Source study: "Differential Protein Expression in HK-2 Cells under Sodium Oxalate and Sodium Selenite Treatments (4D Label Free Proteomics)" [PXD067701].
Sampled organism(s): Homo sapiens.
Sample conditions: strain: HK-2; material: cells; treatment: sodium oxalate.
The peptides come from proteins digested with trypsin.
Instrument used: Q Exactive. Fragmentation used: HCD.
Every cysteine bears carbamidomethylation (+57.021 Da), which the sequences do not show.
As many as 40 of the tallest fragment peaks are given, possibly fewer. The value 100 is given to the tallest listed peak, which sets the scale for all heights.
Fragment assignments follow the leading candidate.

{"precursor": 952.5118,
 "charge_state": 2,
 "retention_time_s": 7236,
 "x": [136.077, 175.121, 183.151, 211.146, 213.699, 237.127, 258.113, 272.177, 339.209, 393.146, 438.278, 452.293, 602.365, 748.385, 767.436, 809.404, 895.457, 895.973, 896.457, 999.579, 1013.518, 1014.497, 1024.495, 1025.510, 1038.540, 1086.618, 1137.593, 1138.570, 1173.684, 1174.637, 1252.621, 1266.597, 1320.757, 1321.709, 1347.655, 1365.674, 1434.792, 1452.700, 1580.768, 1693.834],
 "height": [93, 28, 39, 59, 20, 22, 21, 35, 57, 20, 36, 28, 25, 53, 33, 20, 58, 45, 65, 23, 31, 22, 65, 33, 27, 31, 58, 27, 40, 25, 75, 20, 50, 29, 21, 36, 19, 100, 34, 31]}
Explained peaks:
y1 +R	175.121
y2 +P	272.177
y7	748.385
y8 +F	895.457
y9 +E	1024.495
y10 +L	1137.593
y11 +D	1252.621
y12 +L	1365.674
y13 +S	1452.700
y14 +Q	1580.768
y15 +L	1693.834
y16 2+ +P	895.973
b2 +IP	211.146
b4 +LQ	452.293
b7 +SLD	767.436
y12-H2O	1347.655
a2	183.151
PLQ internal	339.209
y8 iso1	896.457
Possible identities:
#1 IPLQSLDLEFGSGFQPR (99%)
Modifications: none
Calculated monoisotopic mass: 1902.9840 Da
Bond coverage: 12 of 16
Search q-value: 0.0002
Protein match: ER membrane protein complex subunit 1 (EMC1, Q8N766)
Location: 259-275
Species: Homo sapiens
Termini: one end was not made by the enzyme
Order not fixed by the main ion series: G11-Q15